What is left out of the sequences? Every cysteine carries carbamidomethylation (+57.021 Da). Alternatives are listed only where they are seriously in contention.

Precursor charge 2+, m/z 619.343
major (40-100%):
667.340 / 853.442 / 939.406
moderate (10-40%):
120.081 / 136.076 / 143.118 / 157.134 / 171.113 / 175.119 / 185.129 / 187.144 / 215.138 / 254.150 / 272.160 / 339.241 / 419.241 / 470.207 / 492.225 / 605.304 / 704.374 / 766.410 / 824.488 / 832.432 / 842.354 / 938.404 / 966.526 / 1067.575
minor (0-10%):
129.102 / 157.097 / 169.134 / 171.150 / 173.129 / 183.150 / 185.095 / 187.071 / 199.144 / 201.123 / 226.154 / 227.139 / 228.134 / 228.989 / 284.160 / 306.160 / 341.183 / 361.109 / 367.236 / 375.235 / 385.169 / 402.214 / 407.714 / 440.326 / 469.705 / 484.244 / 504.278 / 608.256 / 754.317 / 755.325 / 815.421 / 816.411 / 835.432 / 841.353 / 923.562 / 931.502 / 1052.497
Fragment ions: 136.076: immonium Y; 143.118: a2; 171.113: b2; 173.129: internal LS-CO; 175.119: y1; 187.144: internal LT-CO; 201.123: internal LS; 215.138: internal LT; 254.150: b3-H2O; 272.160: b3; 367.236: b4-H2O; 375.235: y3; 504.278: y4; 667.340: y5; 766.410: y6; 835.432: y7-H2O; 853.442: y7; 966.526: y8; 1067.575: y9
Suggested sequence: GLTLSVYESIR
ID confidence: high
Competing matches: none
Modified residues: none
Elemental formula: C55H92N14O18
Bond coverage: 8 of 10
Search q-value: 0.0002
Measured neutral mass: 1236.671 Da
Order not shown by the fragments: G1-L2, S9-I10

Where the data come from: The sample: organism: Metallosphaera javensis; material: whole cells; treatment: none (host monoculture). The protease used was trypsin. MS instrument: Orbitrap Exploris 480 | fragmentation: HCD.